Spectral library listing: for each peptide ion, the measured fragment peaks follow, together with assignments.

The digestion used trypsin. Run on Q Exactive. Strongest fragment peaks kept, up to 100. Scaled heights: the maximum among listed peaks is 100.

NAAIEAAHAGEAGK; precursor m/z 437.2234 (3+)
> 101.0715 / 4 internal-AG-28
> 101.1078 / 4 imm. K
> 102.0559 / 9 imm. E
> 110.0717 / 69 imm. H
> 113.0714 / 22
> 115.0508 / 8
> 115.0869 / 6 internal-AA-28
> 124.0398 / 3
> 129.0663 / 4 internal-AG
> 129.1026 / 100 y_1-18
> 130.0866 / 43 y_1-17
> 136.0759 / 4
> 141.0663 / 25
> 141.1023 / 6
> 143.0815 / 3 internal-AA
> 143.1184 / 40
> 147.1129 / 39 y_1
> 155.0814 / 4
> 157.1337 / 44
> 158.0927 / 54 a_2
> 169.0617 / 8 b_2-17
> 171.1125 / 6
> 173.0920 / 6 internal-EA-28
> 175.1190 / 12
> 181.0971 / 6
> 181.1095 / 5
> 186.0877 / 22 b_2
> 186.1235 / 8 y_2-18
> 187.1074 / 6 y_2-17
> 195.0771 / 5
> 198.0879 / 17
> 200.1393 / 4
> 201.0872 / 6 internal-EA
> 201.1238 / 2
> 204.1347 / 23 y_2
> 208.1084 / 6
> 215.1396 / 9 internal-IE-28
> 223.0723 / 11
> 238.1543 / 3
> 240.0981 / 5 b_3-17
> 240.1343 / 4
> 243.1332 / 10 internal-IE
> 257.1251 / 6 b_3
> 258.1090 / 6 internal-AGE
> 260.1977 / 5
> 266.1499 / 9
> 275.1718 / 21 y_3
> 280.1406 / 10 internal-AAH
> 297.1916 / 6
> 314.1725 / 8 internal-AIE
> 315.2044 / 13
> 316.1147 / 8
> 325.1891 / 2
> 337.6669 / 2
> 363.1779 / 5
> 369.2505 / 12
> 372.6702 / 3
> 373.1686 / 10
> 386.1610 / 2
> 391.1724 / 9
> 395.1656 / 2 internal-HAGE
> 408.1993 / 2
> 409.1822 / 6 internal-EAAH
> 417.2043 / 12
> 419.6948 / 2
> 428.7020 / 3
> 444.1407 / 2
> 444.2055 / 3 y_5-17
> 446.2626 / 3
> 452.2269 / 2
> 461.2372 / 18 y_5
> 466.2124 / 9
> 476.2861 / 3
> 480.2206 / 3
> 509.2506 / 4
> 519.2291 / 2
> 532.2740 / 36 y_6
> 537.2429 / 11
> 557.2933 / 8
> 575.2986 / 10
> 576.3115 / 3
> 611.3918 / 6
> 638.2863 / 2
> 648.2717 / 2
> 666.2797 / 3
> 669.3344 / 48 y_7
> 686.3719 / 3
> 689.3939 / 3
> 703.3962 / 17
> 722.3652 / 2 y_8-18
> 737.3206 / 3
> 740.3671 / 21 y_8
> 770.4120 / 4
> 771.4049 / 3
> 811.4020 / 22 y_9
> 853.3964 / 6
> 922.4385 / 15 y_10-18
> 923.4282 / 10 y_10-17
> 940.4453 / 19 y_10
> 1258.2280 / 2
Confidence: confident